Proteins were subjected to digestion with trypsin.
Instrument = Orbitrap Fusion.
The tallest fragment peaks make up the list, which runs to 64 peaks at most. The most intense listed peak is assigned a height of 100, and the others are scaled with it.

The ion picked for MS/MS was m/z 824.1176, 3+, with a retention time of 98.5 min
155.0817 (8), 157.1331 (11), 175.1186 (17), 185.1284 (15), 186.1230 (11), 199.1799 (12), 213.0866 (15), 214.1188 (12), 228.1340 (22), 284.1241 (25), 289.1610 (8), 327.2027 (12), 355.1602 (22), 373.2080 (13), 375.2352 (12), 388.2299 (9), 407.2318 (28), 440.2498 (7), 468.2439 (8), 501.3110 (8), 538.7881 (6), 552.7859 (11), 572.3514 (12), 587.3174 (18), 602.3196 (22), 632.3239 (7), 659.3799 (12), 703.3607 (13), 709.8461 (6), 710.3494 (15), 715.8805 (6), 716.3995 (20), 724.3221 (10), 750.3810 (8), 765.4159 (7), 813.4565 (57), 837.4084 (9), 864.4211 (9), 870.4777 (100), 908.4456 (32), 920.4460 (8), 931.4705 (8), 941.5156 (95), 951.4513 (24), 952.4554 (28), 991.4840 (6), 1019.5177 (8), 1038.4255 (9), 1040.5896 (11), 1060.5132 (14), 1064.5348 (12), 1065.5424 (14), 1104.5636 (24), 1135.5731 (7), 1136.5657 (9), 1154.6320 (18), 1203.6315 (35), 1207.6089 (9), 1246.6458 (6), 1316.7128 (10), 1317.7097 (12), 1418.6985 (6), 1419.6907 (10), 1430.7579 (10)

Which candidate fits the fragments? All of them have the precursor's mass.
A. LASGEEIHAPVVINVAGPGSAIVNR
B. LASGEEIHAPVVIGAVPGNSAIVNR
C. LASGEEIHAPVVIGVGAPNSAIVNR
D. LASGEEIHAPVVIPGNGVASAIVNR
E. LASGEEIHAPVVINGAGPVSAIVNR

Best fit: A
Count of matched b and y ions: 24 for A, 15 for B, 18 for C, 15 for D and 18 for E.

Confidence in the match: very strong, 99%
Assigned peaks: 155.0817 -> GP internal, 157.1331 -> a2, 175.1186 -> y1, 185.1284 -> b2, 186.1230 -> NV-CO internal, 214.1188 -> NV internal, 228.1340 -> IN internal, 289.1610 -> y2, 327.2027 -> VIN internal, 388.2299 -> y3, 407.2318 -> y8++, 501.3110 -> y4, 552.7859 -> b11++, 572.3514 -> y5, 602.3196 -> b12++, 659.3799 -> y6, 715.8805 -> b14++, 716.3995 -> y7, 765.4159 -> b15++, 813.4565 -> y8, 837.4084 -> b8, 870.4777 -> y9, 908.4456 -> b9, 941.5156 -> y10, 1040.5896 -> y11, 1104.5636 -> b11, 1154.6320 -> y12, 1203.6315 -> b12, 1316.7128 -> b13, 1317.7097 -> b13 M+1, 1430.7579 -> b14